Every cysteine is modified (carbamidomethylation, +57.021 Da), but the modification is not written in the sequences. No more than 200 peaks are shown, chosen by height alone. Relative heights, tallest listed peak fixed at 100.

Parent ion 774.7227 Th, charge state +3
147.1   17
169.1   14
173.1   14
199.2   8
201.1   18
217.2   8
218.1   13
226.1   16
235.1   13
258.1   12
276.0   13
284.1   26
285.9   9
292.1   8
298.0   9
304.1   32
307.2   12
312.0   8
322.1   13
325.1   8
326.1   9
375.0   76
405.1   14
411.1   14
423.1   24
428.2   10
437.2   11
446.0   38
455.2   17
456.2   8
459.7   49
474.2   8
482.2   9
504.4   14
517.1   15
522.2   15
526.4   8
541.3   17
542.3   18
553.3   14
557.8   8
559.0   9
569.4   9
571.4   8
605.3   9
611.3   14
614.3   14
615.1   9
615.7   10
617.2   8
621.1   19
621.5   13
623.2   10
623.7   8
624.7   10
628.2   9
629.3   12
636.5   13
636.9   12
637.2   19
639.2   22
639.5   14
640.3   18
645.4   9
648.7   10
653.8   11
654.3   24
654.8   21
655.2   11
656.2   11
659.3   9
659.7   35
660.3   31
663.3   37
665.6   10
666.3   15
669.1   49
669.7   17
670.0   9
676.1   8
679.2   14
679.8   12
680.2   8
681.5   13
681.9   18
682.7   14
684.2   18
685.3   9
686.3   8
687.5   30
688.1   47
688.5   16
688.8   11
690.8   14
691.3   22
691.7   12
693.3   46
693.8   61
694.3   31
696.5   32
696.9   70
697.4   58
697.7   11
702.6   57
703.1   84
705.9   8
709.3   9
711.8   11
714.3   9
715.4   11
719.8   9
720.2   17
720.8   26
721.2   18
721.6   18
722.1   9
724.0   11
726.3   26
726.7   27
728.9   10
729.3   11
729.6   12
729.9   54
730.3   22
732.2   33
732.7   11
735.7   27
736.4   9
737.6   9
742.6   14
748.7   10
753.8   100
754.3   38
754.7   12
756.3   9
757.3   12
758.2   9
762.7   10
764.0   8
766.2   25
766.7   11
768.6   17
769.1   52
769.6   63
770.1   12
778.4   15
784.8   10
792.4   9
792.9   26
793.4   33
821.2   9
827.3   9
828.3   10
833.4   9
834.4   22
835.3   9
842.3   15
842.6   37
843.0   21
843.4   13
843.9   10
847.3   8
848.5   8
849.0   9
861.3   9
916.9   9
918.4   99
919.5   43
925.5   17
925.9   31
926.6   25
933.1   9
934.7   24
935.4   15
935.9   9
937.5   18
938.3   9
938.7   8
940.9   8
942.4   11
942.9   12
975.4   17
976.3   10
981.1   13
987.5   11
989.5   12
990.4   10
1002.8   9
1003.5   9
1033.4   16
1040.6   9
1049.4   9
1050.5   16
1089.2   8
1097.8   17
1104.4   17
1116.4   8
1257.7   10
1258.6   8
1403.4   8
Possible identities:
- KPVDEYKDCHLAQVPSHTVV (confident)
Modifications: only the fixed ones; Calculated mass: 2321.1474 Da; Error: -0.5 ppm; Share of listed intensity explained: 12%; Bond coverage: 13 of 19; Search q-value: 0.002; Source protein: Serotransferrin (TF, P02787); Location: 252-271; Organism: Homo sapiens; Neutral mass: 2321.146 Da; Cleavage: one end was not made by the enzyme; Residues whose order the peaks leave open: K1-P2, D4-E5, Y6-D8, C9-H10
Annotated peaks: y2 (217.2) | y4 (455.2) | y5 (542.3) | y9 (937.5) | y10 (1050.5) | b2 (226.1) | b3 (325.1) | b5 (569.4) | b8 (975.4) | b10++ (636.9) | b11++ (693.8) | b12++ (728.9) | b13++ (792.9) | b14++ (842.6) | b16++ (934.7) | b17+++ (669.1) | y2-H2O (199.2) | parent-H2O+++ (769.1) | y9 iso1 (938.3) | b8 iso1 (976.3)

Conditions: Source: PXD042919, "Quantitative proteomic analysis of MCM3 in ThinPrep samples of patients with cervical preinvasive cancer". Source species: Homo sapiens. Sample conditions: material: cervical cytology cells (ThinPrep liquid-based sample); method: Orbitrap Fusion Lumos, DDA. Proteolysis: trypsin. Fragment masses are of low resolution, good to about 0.5 m/z.